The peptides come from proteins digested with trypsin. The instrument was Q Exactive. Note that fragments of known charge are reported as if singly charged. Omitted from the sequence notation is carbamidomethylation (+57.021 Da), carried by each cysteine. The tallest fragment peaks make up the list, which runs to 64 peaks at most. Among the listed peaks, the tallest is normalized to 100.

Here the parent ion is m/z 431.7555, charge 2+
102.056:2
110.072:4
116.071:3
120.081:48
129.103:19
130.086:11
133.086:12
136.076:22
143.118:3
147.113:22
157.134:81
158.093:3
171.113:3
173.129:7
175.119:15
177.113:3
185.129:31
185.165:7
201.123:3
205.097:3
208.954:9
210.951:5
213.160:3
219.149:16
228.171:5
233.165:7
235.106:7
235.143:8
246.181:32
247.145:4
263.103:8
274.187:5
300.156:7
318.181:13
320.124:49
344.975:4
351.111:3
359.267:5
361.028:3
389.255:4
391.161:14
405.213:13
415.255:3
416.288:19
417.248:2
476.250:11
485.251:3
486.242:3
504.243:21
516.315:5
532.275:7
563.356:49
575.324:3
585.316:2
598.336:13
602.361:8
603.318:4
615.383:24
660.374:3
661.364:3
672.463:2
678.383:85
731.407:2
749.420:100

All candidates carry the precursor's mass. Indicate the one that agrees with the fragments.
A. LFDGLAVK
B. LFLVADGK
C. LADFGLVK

Answer: C
For the b and y ions, the match counts are 4 for A, 3 for B and 10 for C.

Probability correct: 0.99
Peaks accounted for: y1 at 147.113, y2 at 246.181, y3 at 359.267, y4 at 416.288, y5 at 563.356, y6 at 678.383, y7 at 749.420, b2 at 185.129, b3 at 300.156, b5 at 504.243, y1-H2O at 129.103, y1-NH3 at 130.086, y2-H2O at 228.171, y6-H2O at 660.374, y7-H2O at 731.407, a2 at 157.134, a5 at 476.250, internal GL-CO at 143.118, internal GL at 171.113, internal LV-CO at 185.165, internal FG at 205.097, internal LV at 213.160, internal DF-CO at 235.106, internal DF at 263.103, internal FGL at 318.181, internal DFG at 320.124, internal ADFG at 391.161, internal FGLV at 417.248, imm(F) at 120.081